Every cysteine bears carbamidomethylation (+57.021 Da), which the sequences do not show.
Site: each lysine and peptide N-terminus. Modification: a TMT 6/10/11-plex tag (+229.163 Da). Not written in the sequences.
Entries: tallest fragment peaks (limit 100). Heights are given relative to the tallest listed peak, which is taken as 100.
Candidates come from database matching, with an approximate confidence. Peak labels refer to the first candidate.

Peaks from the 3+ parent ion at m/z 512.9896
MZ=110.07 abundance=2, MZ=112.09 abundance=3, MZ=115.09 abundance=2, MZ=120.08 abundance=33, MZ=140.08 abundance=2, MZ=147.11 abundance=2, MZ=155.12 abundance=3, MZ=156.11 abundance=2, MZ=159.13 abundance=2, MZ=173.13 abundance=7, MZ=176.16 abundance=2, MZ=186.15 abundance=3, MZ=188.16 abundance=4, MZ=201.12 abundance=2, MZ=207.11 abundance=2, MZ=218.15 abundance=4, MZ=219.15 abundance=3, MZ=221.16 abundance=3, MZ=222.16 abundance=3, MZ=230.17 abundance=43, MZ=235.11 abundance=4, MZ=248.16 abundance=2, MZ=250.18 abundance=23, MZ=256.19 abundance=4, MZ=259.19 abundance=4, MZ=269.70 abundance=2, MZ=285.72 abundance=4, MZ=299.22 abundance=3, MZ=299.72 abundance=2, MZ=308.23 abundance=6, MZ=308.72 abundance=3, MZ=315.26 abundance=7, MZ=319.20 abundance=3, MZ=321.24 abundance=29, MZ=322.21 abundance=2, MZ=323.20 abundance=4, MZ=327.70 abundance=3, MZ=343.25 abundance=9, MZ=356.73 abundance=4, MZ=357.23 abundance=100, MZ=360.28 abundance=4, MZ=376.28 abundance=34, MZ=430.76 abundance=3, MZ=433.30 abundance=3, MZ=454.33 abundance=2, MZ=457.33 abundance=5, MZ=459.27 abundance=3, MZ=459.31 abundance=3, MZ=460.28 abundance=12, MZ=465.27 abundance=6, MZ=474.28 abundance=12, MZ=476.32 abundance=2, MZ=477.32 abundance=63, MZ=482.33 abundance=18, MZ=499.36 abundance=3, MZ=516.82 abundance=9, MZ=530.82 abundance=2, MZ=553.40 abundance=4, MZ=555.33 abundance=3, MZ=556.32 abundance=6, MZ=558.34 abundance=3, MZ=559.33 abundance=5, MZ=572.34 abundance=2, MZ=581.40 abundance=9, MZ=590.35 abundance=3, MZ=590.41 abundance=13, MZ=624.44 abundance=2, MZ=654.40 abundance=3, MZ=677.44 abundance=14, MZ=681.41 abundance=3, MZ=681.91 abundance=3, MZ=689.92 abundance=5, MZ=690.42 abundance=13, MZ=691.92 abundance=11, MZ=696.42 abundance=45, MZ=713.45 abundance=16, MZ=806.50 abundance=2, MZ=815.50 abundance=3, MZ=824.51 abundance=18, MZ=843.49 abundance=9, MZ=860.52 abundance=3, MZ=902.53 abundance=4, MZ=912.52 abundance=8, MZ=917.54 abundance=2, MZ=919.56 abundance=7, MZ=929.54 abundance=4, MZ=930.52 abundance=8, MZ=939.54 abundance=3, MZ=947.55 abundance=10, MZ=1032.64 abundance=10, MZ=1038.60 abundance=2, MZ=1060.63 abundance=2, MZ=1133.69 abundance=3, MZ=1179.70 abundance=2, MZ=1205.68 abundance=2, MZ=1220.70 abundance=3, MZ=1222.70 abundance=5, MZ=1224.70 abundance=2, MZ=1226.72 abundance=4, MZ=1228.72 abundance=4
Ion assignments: 376.28 [y1 +K], 477.32 [y2 +T], 590.41 [y3 +I], 677.44 [y4 +S], 824.51 [y5 +F], 939.54 [y6 +D], 1038.60 [y7 +V], 343.25 [b1 +I], 499.36 [b2 +R], 250.18 [b2^2], 299.72 [b3^2 +V], 713.45 [b4 +D], 357.23 [b4^2], 860.52 [b5 +F], 430.76 [b5^2], 947.55 [b6 +S], 474.28 [b6^2], 1060.63 [b7 +I], 530.82 [b7^2], 459.31 [y2-H2O], 806.50 [y5-H2O], 482.33 [b2-NH3], 581.40 [b3-NH3], 696.42 [b4-NH3], 843.49 [b5-NH3], 929.54 [b6-H2O], 930.52 [b6-NH3], 465.27 [b6-H2O^2], 572.34 [b8-H2O^2], 315.26 [a1], 919.56 [a6], 1032.64 [a7], 173.13 [SI-CO internal], 201.12 [SI internal], 207.11 [FS-CO internal], 235.11 [FS internal], 112.09 [imm R-NH3], 120.08 [imm F], 230.17 [whole tag]
Peptide call: IRVDFSITK
Reliability: secure, 99%
Other contenders: none found
Formula: C65[13C]8H123N15[15N]2O18
Error: +1.9 ppm
Share of listed intensity explained: 69%
Protein: Transformer-2 protein homolog beta (TRA2B, P62995)
Location: 189-197
Protein's organism: Homo sapiens
Measured neutral mass: 1535.947 Da

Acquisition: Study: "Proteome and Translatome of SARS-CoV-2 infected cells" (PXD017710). The sample analysed here came from Homo sapiens. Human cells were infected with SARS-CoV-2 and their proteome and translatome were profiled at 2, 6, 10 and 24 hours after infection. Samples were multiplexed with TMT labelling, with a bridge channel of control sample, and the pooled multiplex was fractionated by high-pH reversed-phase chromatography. Conditions of this sample: run type: fraction series; material: cells; fraction: 7. Proteins were digested with trypsin. MS/MS on Q Exactive HF, fragmentation by HCD.